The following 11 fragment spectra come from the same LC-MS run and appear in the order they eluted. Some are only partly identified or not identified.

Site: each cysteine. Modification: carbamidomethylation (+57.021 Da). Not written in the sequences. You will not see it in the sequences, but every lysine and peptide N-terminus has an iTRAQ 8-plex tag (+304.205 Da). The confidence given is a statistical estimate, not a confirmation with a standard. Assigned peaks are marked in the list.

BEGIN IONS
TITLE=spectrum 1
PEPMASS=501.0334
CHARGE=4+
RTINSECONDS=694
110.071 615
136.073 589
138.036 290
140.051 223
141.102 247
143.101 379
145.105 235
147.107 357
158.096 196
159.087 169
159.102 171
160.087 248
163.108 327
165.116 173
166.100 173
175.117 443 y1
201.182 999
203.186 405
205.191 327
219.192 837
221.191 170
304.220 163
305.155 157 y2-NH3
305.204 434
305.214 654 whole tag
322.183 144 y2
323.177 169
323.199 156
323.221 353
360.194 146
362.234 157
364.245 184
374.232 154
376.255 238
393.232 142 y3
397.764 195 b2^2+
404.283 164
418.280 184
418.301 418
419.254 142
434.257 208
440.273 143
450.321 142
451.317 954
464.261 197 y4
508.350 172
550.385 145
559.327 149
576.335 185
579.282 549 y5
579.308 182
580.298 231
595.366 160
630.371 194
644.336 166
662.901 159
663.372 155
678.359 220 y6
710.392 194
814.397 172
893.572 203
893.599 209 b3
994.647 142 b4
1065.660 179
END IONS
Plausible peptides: {"KGVTAEEVN[Deamidated]AAFR": 0.90}
Mods: deamidation on N9
Molecular formula: C74[13C]14H145N23[15N]2O27
Calculated mass: 2000.1152 Da
Precursor error: -5.3 ppm

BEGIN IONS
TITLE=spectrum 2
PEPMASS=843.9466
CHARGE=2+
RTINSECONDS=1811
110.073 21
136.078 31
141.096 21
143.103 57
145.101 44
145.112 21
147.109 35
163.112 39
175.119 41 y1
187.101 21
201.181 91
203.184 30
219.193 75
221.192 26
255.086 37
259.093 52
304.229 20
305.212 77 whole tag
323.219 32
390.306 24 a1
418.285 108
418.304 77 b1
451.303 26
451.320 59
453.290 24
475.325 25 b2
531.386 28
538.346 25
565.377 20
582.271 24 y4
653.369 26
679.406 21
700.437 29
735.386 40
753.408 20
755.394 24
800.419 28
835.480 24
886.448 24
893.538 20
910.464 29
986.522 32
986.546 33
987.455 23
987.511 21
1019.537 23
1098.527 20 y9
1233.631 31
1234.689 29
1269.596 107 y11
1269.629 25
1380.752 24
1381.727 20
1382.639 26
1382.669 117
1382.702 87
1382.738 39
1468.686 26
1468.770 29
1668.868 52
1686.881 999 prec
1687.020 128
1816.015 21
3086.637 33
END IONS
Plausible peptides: {"IGNSTSIQEMFR": 0.70, "another sequence or form": 0.30}

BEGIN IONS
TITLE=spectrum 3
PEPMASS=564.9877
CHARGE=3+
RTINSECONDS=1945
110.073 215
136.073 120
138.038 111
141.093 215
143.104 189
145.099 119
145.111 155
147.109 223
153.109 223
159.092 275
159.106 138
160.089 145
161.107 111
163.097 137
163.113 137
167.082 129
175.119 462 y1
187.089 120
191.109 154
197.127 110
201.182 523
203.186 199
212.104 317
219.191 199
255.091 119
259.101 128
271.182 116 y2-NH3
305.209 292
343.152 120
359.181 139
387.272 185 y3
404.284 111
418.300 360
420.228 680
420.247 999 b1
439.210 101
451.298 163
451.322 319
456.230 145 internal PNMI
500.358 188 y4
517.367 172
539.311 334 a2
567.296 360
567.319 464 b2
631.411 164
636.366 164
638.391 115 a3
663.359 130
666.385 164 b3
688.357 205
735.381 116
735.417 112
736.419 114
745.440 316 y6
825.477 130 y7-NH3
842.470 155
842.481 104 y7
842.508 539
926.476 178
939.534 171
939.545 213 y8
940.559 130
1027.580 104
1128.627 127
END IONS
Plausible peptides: {"DFVSPPNMIVIR selected as M+1": 0.99}
Mods: only the fixed ones
Molecular formula: C70[13C]7H126N19[15N]O20S
Calculated mass: 1690.9383 Da

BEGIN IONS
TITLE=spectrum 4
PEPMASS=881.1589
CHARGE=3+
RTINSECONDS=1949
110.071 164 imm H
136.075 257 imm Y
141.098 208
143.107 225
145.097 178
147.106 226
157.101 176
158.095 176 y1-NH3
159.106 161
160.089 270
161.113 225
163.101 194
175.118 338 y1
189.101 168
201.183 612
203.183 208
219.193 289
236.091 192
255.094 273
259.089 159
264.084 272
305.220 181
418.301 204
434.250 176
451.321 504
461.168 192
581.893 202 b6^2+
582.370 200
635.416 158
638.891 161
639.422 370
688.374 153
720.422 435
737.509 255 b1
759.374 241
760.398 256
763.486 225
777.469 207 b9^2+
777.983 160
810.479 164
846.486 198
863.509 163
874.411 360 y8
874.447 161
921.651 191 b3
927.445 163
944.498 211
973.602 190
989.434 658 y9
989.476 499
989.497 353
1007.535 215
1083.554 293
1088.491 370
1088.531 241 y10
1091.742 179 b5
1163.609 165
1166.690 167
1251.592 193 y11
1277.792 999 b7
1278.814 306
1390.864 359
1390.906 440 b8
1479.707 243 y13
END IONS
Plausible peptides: {"KLAGLADLYVN[Deamidated]DAFGTAHR": 0.98}
Mods: deamidation on N11
Molecular formula: C105[13C]14H189N31[15N]2O34
Calculated mass: 2640.4485 Da
Precursor error: +2.4 ppm

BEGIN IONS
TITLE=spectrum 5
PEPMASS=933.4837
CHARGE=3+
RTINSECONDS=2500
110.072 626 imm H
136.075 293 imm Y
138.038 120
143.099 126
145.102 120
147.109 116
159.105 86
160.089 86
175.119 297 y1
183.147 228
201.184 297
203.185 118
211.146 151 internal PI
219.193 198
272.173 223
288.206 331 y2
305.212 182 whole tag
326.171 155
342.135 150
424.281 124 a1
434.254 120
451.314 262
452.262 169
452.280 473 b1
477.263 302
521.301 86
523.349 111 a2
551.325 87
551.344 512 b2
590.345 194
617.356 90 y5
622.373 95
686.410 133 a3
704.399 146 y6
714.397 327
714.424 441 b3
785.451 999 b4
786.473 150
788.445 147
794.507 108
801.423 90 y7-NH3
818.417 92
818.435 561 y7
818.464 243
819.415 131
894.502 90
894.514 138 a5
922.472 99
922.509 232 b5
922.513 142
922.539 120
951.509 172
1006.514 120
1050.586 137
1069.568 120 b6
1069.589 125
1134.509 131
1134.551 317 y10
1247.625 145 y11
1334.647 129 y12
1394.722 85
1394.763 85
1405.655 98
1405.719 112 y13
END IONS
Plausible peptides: {"FVYAHFPINASISNN[Deamidated]NSSIEIR": 0.90, "FVYAHFPINASISNNN[Deamidated]SSIEIR": 0.05}
Localization is not certain.
Mods: deamidation on N15
Molecular formula: C119[13C]7H192N33[15N]O38
Calculated mass: 2797.4342 Da
Precursor error: -1.8 ppm

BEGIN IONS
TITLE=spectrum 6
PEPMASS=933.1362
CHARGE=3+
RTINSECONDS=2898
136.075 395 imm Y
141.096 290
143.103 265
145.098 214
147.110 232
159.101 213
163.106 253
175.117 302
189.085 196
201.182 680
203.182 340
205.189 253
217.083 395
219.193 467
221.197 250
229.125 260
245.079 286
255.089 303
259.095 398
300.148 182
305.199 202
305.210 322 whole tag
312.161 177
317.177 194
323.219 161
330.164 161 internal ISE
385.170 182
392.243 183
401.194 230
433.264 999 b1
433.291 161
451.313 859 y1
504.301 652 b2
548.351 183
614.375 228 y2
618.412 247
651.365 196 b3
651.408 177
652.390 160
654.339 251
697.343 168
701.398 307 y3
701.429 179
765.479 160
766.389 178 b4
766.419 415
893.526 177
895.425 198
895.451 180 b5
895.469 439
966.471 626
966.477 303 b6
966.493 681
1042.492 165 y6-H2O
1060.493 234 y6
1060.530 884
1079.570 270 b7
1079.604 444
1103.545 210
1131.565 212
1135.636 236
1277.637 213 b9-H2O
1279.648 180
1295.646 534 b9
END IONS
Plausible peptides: {"QAFDEAISELDTLN[Deamidated]EDSYK": 0.80, "QAFDEAISELDTLNEDSYK selected as M+1": 0.15}
A deamidated peptide is hard to tell from a heavier isotope of the unmodified one.

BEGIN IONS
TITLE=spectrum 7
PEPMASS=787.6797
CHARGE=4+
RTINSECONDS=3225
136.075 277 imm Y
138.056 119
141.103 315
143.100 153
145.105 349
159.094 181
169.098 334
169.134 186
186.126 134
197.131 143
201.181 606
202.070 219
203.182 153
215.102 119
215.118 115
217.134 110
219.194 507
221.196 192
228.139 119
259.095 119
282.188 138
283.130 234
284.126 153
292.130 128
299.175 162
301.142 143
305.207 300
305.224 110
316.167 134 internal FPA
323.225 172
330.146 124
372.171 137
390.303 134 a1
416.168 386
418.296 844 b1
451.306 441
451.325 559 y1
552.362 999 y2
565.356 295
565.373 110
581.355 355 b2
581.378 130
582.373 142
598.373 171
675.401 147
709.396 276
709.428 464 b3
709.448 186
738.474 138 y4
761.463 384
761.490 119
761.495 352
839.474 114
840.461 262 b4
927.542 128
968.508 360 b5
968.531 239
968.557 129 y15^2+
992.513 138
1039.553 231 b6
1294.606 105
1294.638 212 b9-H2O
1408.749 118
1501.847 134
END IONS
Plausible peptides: {"LYQMQAN[Deamidated]GTLLFPAINVNDSVTK selected as M+1": 0.40, "LYQMQAN[Deamidated]GTLLFPAIN[Deamidated]VNDSVTK": 0.25, "LYQMQAN[Deamidated]GTLLFPAINVN[Deamidated]DSVTK": 0.15, "another sequence or form": 0.20}

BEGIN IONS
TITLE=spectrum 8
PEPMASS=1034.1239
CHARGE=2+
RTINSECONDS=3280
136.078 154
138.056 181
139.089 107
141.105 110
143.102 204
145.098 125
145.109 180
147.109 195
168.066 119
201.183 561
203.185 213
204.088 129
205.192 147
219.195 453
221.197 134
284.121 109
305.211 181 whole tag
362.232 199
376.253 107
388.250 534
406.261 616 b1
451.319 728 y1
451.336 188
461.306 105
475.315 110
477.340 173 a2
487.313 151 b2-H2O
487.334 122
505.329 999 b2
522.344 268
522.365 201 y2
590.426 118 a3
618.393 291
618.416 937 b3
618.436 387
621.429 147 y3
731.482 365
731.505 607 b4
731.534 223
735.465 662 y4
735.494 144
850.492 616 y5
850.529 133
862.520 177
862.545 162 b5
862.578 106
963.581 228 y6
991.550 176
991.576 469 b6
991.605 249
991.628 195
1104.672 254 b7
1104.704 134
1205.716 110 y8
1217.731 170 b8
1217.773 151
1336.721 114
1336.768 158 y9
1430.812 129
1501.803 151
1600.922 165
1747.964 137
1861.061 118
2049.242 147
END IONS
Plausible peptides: {"TVLIMELIN[Deamidated]NVAK": 0.98}
Mods: deamidation on N9
Molecular formula: C79[13C]14H163N21[15N]2O26S
Calculated mass: 2066.2271 Da
Precursor error: +3.0 ppm

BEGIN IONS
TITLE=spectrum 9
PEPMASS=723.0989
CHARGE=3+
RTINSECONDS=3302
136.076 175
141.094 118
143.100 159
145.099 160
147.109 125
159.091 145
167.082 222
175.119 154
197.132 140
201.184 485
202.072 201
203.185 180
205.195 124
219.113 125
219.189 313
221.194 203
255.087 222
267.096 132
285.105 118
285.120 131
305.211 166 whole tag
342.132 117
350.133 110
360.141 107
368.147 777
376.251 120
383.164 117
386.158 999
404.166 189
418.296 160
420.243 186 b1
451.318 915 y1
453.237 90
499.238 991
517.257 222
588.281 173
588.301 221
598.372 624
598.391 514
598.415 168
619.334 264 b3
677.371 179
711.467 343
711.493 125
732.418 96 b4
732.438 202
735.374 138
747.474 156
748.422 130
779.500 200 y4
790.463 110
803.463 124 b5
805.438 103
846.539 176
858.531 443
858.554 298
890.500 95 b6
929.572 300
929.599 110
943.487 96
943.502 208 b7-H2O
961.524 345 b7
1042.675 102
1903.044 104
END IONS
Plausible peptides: {"DQALASALAEITNLK selected as M+1": 0.99}
Mods: only the fixed ones
Molecular formula: C81[13C]14H164N24[15N]2O30
Calculated mass: 2165.2517 Da

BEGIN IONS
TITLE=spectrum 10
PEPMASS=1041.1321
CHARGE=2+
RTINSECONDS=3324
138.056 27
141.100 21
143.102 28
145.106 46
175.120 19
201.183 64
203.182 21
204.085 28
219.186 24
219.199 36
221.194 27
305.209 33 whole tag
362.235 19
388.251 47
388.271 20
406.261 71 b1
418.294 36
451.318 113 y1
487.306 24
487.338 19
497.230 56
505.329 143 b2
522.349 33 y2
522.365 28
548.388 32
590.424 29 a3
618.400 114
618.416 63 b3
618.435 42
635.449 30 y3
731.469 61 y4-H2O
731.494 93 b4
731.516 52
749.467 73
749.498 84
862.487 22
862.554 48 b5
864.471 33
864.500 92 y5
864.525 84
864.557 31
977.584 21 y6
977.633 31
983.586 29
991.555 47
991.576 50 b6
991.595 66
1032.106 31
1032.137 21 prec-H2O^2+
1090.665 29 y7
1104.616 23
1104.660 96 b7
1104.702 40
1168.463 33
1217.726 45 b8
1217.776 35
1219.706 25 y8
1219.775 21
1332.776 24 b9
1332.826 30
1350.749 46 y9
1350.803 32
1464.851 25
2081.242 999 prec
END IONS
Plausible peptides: {"TVLIMELIN[Deamidated]NIAK": 0.99}
Mods: deamidation on N9
Molecular formula: C80[13C]14H165N21[15N]2O26S
Calculated mass: 2080.2427 Da
Precursor error: +3.3 ppm

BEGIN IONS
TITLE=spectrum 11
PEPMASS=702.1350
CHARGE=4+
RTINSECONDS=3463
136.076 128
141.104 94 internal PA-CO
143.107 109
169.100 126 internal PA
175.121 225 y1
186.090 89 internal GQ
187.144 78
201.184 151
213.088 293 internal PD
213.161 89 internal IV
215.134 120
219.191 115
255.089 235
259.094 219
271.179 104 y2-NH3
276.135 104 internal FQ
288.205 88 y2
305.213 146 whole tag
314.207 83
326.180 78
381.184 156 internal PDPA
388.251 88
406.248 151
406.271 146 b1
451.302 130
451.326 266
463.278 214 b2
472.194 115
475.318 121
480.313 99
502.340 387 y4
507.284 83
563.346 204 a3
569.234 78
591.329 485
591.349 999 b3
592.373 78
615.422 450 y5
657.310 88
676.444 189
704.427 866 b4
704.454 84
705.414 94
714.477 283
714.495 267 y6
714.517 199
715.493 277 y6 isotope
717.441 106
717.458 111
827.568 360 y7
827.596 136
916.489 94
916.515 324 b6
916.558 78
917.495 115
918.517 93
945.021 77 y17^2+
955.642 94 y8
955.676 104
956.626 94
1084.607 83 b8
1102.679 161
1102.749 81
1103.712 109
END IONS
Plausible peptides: {"TGQLPDPASTDN[Deamidated]AEFQIVLTIIR selected as M+1": 0.70, "TGQLPDPASTDNAEFQ[Deamidated]IVLTIIR selected as M+1": 0.20}

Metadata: The sample was prepared from Arachis hypogaea. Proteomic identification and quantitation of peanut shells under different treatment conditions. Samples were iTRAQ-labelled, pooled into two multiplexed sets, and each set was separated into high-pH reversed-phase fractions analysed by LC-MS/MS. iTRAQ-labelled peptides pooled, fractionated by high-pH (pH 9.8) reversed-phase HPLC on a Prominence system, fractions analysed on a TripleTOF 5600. Conditions of this sample: run type: fraction series; material: shell; extract: high-pH reversed-phase peptide fraction; itraq channels: mixed treatment conditions. The digesting enzyme was trypsin. The mass spectrometer used for acquisition was TripleTOF 5600.